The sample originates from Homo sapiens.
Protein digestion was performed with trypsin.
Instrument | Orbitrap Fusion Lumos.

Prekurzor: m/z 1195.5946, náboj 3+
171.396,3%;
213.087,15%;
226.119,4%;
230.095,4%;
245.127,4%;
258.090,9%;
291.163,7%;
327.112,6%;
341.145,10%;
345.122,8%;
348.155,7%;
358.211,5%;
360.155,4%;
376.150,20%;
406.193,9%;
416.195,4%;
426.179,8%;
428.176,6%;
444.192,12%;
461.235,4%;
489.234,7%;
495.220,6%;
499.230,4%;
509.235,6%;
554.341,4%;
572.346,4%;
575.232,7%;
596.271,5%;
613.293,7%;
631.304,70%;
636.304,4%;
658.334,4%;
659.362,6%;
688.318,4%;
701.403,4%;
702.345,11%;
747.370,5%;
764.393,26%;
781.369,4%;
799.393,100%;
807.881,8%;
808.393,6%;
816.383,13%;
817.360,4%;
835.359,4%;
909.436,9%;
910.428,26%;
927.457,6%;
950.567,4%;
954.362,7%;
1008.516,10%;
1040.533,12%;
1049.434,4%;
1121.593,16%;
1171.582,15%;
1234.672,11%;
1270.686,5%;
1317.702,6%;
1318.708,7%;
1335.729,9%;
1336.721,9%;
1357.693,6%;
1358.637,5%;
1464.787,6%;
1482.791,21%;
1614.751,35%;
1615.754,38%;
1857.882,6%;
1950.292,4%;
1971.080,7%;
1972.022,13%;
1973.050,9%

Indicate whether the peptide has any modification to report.
Yes. Modification list: carbamidomethylation on C19.

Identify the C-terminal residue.
K (lysine).

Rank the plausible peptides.
KLGSNTYPFLLTFPDYLPC[Carbamidomethyl]SVMLQPAPQDSGK [0.99]

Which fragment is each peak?
| m/z | ion |
|---|---|
| 291.163 | y3 |
| 406.193 | y4 |
| 631.304 | y6 |
| 702.345 | y7 |
| 799.393 | y8 |
| 927.457 | y9 |
| 1040.533 | y10 |
| 1171.582 | y11 |
| 1357.693 | y13 |
| 1614.751 | y15 |
| 807.881 | y15²⁺ |
| 764.393 | b7 |
| 1008.516 | b9 |
| 1121.593 | b10 |
| 1234.672 | b11 |
| 1335.729 | b12 |
| 1482.791 | b13 |
| 613.293 | y6-H2O |
| 781.369 | y8-H2O |
| 909.436 | y9-H2O |
| 910.428 | y9-NH3 |
| 747.370 | b7-NH3 |
| 1317.702 | b12-H2O |
| 1318.708 | b12-NH3 |
| 659.362 | b12-H2O²⁺ |
| 1464.787 | b13-H2O |
| 213.087 | internal PD |
| 226.119 | internal QP |
| 230.095 | internal PC[Carbamidomethyl]-CO |
| 245.127 | internal PF |
| 258.090 | internal PC[Carbamidomethyl] |
| 327.112 | internal PC[Carbamidomethyl]S-H2O |
| 341.145 | internal PQD |
| 345.122 | internal PC[Carbamidomethyl]S |
| 358.211 | internal PFL |
| 360.155 | internal FPD |
| 376.150 | internal PDY |
| 428.176 | internal PQDS |
| 444.192 | internal PC[Carbamidomethyl]SV |
| 489.234 | internal PDYL |
| 509.235 | internal TYPF |
| 572.346 | internal PFLLT |
| 575.232 | internal PC[Carbamidomethyl]SVM |
| 596.271 | internal PAPQDS |
| 688.318 | internal PC[Carbamidomethyl]SVML |
| 1336.721 | b12+i |
| 1615.754 | y15+i |

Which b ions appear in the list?
b7, b9, b10, b11, b12 and b13.

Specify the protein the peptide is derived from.
S-arrestin (SAG, P10523), residues 114 to 145.